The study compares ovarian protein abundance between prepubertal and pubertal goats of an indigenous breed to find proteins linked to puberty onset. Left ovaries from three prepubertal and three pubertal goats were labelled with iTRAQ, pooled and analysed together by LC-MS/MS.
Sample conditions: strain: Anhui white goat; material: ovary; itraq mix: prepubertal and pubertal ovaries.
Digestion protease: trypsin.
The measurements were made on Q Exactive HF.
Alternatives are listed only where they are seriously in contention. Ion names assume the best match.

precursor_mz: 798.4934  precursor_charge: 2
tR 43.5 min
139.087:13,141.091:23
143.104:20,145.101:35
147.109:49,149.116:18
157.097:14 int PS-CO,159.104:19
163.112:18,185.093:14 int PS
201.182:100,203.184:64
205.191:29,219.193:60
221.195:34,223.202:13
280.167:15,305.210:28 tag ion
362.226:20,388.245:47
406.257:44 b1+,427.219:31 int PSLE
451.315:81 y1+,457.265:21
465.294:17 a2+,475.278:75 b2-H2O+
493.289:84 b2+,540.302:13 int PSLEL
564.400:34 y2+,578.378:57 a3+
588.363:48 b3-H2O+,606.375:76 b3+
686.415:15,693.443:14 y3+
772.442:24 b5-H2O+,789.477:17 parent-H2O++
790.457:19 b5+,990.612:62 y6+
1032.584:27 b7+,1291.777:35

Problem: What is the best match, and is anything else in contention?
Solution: [iTRAQ8plex]-TSLPSLELK[iTRAQ8plex] [secure, 99%]

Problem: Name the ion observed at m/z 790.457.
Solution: The peak at m/z 790.457 is the ion b5+, which here means the first 5 residues (TSLPS), charge 1+.

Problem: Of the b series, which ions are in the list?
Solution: b1, b2, b3, b5 and b7.

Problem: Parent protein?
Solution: ATP synthase subunit s, mitochondrial (DMAC2L, A0A8C2QW58), residues 195 to 203.